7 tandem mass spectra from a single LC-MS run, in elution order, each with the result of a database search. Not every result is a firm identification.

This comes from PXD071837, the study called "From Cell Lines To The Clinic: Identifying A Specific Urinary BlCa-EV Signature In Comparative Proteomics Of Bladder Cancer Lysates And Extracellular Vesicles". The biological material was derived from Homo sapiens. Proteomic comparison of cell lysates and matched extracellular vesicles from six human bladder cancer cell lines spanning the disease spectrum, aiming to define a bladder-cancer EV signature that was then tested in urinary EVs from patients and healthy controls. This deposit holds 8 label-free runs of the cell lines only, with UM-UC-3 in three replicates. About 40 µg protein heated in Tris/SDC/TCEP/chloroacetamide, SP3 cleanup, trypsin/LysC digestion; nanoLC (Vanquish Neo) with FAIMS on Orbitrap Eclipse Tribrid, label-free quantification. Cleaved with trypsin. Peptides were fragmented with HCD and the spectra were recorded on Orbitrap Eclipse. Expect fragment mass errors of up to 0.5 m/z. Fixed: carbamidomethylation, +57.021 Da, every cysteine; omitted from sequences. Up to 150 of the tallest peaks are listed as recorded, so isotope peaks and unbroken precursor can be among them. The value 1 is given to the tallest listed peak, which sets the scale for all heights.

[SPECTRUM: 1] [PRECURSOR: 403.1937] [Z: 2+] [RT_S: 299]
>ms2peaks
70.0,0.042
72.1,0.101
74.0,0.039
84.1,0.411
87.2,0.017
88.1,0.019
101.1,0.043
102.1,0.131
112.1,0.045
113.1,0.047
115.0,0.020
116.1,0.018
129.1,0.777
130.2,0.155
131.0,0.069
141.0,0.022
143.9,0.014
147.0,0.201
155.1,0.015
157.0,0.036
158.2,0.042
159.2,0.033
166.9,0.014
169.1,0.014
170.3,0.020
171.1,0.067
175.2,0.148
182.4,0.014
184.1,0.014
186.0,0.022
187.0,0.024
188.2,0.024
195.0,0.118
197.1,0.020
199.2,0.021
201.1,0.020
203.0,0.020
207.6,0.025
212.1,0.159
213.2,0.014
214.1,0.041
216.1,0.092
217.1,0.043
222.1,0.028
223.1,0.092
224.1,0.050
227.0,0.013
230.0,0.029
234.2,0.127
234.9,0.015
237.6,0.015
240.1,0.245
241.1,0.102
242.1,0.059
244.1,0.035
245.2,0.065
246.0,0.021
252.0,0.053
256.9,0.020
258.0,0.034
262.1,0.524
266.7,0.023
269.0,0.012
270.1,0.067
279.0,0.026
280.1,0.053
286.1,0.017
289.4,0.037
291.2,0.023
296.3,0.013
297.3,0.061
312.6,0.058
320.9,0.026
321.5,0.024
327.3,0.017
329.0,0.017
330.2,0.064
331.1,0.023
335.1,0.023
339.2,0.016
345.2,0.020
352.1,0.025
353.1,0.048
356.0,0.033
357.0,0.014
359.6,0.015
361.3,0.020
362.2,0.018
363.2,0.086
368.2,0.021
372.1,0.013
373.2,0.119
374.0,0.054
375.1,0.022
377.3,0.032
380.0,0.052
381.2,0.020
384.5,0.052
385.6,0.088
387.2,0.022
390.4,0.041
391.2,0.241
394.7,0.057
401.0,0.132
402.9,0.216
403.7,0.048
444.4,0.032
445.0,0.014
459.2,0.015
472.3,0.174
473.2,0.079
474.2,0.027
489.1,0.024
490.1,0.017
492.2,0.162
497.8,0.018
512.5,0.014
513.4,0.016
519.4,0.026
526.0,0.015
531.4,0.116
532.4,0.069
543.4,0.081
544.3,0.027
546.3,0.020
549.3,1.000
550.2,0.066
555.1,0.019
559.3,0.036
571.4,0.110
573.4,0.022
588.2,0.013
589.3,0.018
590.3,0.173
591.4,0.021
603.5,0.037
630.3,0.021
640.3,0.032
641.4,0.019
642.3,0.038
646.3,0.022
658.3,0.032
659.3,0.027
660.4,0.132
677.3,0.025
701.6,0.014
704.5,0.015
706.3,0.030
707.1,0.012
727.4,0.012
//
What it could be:
* QSAQESR	99%
Mods: none
Monoisotopic mass: 804.3726 Da
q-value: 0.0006
Organism: Homo sapiens
Ion assignments:
  175.2 y1
  262.1 y2
  391.2 y3
  590.3 y5
  677.3 y6
  216.1 b2
  373.2 y3-18
  660.4 y6-17
  199.2 b2-17
  270.1 b3-17
  101.1 a1
  591.4 y5 M+1

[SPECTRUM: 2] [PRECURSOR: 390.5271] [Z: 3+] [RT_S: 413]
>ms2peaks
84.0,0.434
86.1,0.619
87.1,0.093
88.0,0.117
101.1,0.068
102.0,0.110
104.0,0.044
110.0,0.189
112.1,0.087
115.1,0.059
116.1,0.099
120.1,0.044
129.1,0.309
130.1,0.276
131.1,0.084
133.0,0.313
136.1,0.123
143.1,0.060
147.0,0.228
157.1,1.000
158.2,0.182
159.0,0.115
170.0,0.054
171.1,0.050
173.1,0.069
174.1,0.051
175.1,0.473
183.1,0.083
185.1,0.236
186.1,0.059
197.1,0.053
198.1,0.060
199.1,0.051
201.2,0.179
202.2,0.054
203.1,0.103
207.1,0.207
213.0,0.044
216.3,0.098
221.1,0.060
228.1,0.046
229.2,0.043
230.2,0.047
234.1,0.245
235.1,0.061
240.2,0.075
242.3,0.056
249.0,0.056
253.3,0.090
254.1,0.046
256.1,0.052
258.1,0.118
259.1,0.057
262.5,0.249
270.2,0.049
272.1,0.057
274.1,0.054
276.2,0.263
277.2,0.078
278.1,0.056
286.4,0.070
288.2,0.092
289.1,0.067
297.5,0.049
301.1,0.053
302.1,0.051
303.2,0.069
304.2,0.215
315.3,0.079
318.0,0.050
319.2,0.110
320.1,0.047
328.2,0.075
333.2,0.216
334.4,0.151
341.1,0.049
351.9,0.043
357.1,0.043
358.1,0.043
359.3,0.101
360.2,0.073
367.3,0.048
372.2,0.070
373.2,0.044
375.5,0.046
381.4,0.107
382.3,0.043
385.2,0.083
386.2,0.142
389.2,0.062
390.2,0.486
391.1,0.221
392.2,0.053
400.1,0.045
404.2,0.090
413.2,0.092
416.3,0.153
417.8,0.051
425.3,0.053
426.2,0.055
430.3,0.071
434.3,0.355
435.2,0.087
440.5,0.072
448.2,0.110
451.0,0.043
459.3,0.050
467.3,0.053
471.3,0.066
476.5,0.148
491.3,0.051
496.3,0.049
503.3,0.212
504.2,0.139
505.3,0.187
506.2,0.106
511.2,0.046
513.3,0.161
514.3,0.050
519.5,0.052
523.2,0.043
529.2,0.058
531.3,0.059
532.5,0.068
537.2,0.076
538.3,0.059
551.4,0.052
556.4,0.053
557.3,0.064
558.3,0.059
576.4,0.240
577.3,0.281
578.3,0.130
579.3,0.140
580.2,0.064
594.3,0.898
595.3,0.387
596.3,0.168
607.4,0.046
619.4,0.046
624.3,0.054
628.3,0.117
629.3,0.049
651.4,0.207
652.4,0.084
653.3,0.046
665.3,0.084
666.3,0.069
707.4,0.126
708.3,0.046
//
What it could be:
* GDQHRATQEK	99%
Mods: none
Monoisotopic mass: 1168.5585 Da
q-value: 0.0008
Organism: Homo sapiens
Ion assignments:
  147.0 y1
  276.2 y2
  404.2 y3
  505.3 y4
  576.4 y5
  173.1 b2
  301.1 b3
  594.3 b5
  665.3 b6
  129.1 y1-18
  110.0 Imm-H
  595.3 b5 M+1

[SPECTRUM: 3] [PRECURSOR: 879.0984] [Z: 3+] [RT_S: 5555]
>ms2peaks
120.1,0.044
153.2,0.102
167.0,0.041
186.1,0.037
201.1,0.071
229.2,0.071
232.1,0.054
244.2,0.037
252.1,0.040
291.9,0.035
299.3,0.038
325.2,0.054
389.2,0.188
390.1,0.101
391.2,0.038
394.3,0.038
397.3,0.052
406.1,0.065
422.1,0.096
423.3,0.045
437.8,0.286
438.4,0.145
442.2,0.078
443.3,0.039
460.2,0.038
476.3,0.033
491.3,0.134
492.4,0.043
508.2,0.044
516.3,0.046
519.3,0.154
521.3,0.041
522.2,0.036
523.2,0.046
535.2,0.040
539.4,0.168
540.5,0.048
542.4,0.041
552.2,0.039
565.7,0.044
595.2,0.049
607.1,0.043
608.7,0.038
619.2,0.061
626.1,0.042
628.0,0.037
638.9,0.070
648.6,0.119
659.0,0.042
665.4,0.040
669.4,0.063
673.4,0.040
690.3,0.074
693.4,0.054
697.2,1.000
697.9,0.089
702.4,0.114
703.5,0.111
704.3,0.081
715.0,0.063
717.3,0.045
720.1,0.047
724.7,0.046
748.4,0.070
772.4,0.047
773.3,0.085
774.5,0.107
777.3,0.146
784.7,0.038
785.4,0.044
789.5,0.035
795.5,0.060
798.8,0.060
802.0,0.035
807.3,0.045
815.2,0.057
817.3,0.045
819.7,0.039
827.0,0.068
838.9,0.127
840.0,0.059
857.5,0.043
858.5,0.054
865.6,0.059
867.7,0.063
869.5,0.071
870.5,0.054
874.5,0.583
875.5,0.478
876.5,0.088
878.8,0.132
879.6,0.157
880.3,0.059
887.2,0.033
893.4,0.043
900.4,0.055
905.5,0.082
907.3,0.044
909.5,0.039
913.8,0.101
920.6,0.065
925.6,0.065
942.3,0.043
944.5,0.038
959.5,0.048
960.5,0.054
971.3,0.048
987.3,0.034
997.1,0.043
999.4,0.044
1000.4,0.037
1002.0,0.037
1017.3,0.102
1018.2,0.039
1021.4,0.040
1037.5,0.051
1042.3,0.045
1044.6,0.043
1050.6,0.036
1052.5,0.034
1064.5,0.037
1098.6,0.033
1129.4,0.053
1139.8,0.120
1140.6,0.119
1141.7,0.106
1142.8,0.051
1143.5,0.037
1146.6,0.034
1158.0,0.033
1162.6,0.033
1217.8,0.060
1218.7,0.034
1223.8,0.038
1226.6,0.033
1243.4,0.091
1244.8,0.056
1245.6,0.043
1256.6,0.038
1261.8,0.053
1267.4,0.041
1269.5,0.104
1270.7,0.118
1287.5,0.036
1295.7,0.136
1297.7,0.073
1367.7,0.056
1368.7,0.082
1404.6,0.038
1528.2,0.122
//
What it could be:
* ETIQGTGSWGPEPPGPGIPPAYSSPR	90%
Mods: none
Monoisotopic mass: 2634.2714 Da
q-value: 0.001
Organism: Homo sapiens
Ion assignments:
  777.3 y7
  389.2 y7^2+
  874.5 y8
  437.8 y8^2+
  1044.6 y10
  1295.7 y13
  648.6 y13^2+
  697.2 y14^2+
  838.9 y17^2+
  774.5 b8
  960.5 b9
  1017.3 b10
  1243.4 b12
  1018.2 b10 M+1

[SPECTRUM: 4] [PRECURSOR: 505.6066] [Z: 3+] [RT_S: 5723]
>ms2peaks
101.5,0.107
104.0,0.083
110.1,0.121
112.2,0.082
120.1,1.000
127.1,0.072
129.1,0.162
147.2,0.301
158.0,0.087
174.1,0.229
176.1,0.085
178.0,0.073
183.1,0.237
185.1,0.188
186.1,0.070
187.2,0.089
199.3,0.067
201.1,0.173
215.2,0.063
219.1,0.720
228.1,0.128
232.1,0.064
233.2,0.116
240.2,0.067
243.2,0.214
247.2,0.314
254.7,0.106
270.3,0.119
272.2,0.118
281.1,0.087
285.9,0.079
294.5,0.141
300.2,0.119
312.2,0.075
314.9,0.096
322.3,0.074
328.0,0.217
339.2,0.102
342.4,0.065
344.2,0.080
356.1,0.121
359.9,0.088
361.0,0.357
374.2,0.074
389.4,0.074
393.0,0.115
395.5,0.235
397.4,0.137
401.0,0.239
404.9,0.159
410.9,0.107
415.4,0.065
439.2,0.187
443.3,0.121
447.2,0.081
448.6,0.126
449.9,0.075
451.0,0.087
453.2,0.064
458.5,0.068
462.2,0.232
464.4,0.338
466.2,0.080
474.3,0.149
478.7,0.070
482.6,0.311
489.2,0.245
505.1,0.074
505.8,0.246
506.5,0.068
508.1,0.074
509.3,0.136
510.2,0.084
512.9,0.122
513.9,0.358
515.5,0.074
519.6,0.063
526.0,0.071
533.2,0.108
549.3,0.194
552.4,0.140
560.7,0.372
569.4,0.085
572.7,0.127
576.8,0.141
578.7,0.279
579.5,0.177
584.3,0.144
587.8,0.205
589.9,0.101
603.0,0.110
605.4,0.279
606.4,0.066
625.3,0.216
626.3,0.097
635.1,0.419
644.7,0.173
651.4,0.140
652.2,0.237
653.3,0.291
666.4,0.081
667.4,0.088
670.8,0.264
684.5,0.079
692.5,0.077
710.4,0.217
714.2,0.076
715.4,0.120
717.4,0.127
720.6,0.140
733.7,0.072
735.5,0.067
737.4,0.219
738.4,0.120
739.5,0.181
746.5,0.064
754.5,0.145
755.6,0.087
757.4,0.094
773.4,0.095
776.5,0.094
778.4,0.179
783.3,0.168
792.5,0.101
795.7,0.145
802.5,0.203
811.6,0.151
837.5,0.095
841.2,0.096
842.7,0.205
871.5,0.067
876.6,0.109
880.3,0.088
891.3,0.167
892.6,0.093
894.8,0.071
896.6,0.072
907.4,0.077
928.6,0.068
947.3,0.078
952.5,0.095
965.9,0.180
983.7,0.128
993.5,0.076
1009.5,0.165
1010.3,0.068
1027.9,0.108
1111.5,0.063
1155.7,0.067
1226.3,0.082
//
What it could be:
* EALETERVRANAR	85%
* something else	15%
Mods: none
Monoisotopic mass: 1513.7961 Da
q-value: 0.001
Organism: Homo sapiens
Ion assignments:
  201.1 b2
  443.3 b4
  928.6 b8
  464.4 b8^2+
  1155.7 b10
  635.1 b11^2+
  670.8 b12^2+
  228.1 y2-18

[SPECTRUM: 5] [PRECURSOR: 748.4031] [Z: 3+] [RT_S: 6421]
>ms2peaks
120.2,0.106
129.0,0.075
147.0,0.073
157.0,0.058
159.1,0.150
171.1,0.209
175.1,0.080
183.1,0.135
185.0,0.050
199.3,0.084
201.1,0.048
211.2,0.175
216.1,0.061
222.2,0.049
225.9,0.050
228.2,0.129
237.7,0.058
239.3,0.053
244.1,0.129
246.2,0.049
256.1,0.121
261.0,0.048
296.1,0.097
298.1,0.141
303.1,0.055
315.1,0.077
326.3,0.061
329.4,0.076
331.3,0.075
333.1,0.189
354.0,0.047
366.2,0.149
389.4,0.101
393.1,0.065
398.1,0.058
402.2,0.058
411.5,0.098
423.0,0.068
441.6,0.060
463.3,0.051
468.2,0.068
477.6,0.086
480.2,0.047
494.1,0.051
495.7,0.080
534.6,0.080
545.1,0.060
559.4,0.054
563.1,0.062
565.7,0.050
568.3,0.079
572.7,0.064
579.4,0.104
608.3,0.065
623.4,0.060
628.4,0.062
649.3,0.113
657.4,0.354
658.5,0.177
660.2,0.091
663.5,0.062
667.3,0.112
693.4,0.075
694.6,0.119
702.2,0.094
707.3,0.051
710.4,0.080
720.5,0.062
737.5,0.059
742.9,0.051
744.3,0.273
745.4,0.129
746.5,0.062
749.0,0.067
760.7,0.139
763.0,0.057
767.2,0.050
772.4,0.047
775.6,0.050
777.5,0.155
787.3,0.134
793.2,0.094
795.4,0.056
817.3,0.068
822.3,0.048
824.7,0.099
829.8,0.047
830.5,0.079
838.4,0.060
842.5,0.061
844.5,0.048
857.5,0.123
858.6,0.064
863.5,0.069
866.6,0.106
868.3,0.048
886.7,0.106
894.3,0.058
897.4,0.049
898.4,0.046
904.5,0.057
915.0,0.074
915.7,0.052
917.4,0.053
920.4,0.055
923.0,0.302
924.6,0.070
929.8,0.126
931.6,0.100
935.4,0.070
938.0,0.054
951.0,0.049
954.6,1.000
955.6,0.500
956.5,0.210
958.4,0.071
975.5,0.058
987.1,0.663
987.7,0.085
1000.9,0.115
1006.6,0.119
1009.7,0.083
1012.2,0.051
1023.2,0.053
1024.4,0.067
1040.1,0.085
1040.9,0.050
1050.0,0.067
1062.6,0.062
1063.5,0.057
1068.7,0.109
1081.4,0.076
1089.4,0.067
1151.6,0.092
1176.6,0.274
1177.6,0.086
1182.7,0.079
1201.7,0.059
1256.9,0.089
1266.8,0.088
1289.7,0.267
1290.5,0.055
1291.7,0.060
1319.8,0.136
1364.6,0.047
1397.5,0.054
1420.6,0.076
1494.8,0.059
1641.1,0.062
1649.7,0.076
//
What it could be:
* VGSPGDAGLSIIGPRGPPGQPGTR	90%
* NEALWHPTLNLPLSPQGTVR	5%
Mods: none
Monoisotopic mass: 2242.1818 Da
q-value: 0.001
Organism: Homo sapiens
Ion assignments (top candidate):
  175.1 y1
  333.1 y3
  1176.6 y12
  1289.7 y13
  702.2 y14^2+
  830.5 y17^2+
  923.0 y19^2+
  1000.9 y21^2+
  667.3 y21^3+
  244.1 b3
  171.1 b4^2+
  398.1 b5
  954.6 b11
  315.1 y3-18
  129.0 a2
  955.6 b11 M+1
  1177.6 y12 M+1
  1290.5 y13 M+1

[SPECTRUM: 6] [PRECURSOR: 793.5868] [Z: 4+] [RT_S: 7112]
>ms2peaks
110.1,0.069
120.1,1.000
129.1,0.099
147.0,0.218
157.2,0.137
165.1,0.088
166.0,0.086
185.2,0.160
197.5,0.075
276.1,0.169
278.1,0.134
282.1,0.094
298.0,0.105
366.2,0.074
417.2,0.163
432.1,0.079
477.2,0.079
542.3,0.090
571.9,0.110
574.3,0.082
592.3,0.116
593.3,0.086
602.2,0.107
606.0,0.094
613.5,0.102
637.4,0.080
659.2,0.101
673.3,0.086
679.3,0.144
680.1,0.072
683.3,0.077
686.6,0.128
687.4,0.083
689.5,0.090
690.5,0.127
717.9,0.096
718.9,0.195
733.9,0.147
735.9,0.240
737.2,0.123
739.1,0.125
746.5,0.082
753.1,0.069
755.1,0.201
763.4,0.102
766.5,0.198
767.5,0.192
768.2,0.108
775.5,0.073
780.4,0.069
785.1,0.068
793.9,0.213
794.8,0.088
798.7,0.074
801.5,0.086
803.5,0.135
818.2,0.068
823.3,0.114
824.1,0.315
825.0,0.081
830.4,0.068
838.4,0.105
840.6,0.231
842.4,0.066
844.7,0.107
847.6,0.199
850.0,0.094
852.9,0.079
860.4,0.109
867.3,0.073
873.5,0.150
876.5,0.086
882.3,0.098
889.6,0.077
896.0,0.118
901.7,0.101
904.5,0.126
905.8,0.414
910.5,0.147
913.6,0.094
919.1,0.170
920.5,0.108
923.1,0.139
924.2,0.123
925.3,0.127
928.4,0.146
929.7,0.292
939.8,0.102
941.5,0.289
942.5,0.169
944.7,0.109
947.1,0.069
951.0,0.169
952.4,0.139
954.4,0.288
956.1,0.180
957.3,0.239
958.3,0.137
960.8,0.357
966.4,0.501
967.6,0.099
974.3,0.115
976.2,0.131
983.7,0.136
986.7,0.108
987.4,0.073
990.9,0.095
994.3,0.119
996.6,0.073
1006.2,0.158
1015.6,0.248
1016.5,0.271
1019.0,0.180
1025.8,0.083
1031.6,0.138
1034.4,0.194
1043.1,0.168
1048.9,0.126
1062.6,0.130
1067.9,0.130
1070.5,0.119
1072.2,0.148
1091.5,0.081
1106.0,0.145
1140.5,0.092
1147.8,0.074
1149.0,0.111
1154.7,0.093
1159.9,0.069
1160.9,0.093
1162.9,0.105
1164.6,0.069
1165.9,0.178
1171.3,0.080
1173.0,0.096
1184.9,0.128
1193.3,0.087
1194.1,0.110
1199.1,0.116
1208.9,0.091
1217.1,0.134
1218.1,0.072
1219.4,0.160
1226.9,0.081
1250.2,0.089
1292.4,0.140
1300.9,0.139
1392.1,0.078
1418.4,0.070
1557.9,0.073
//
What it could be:
* CLDANEAEPVFDEREGVDEYNEM(ox)PMPV	30%
* CLDANEAEPVFDEREGVDEYNEMPM(ox)PV	30%
* something else	40%
Ion assignments (top candidate):
  996.6 y8
  905.8 y15^2+
  1392.1 y24^2+
  574.3 b5
  824.1 b14^2+
  966.4 b17^2+
  120.1 Imm-F

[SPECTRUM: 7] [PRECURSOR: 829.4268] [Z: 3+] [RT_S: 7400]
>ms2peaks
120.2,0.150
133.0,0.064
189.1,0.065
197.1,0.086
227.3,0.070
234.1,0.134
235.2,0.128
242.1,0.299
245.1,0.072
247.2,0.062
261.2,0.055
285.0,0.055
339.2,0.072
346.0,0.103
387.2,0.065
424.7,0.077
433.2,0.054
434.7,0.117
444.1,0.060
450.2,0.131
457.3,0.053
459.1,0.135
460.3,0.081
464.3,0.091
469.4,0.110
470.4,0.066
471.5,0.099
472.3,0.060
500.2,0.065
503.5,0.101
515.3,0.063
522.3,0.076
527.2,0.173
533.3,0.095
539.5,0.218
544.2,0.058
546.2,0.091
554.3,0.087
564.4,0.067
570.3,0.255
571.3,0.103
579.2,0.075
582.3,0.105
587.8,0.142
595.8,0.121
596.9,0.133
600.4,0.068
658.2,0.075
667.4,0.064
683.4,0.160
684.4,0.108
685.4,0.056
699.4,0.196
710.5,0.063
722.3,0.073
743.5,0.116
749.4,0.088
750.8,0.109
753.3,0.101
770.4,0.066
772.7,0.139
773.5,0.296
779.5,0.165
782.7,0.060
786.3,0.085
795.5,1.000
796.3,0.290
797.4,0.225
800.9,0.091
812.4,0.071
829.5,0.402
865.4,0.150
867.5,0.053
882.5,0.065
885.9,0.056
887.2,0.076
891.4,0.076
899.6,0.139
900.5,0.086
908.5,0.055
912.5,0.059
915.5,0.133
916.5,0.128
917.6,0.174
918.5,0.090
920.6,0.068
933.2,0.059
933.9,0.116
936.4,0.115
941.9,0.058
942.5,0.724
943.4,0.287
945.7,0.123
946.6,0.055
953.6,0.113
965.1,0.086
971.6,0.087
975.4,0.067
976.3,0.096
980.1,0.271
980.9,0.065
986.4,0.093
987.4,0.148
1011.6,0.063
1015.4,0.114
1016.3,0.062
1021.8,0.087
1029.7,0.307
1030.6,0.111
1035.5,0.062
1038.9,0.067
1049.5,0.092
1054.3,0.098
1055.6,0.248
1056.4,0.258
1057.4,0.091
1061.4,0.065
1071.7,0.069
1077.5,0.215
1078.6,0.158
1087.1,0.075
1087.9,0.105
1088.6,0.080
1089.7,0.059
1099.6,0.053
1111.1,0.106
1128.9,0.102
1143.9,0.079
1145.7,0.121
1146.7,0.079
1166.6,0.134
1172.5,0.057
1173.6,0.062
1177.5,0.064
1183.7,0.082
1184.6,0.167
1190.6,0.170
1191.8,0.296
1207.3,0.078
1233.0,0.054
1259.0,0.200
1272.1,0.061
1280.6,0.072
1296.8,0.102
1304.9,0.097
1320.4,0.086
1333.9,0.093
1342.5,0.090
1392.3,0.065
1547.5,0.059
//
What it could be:
* TPSGQVLSFCILQLFPFTSESK	98%
Mods: only the fixed ones
Monoisotopic mass: 2485.2563 Da
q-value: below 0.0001
Organism: Homo sapiens
Ion assignments:
  234.1 y2
  450.2 y4
  795.5 y7
  942.5 y8
  1055.6 y9
  1183.7 y10
  1296.8 y11
  570.3 b6
  683.4 b7
  770.4 b8
  917.6 b9
  1077.5 b10
  1190.6 b11
  595.8 b11^2+
  433.2 y4-17
  533.3 y5-18
  1166.6 y10-17
  1173.6 b11-17
  1049.5 a10
  120.2 Imm-F
  571.3 b6 M+1
  796.3 y7 M+1
  918.5 b9 M+1
  943.4 y8 M+1
  1078.6 b10 M+1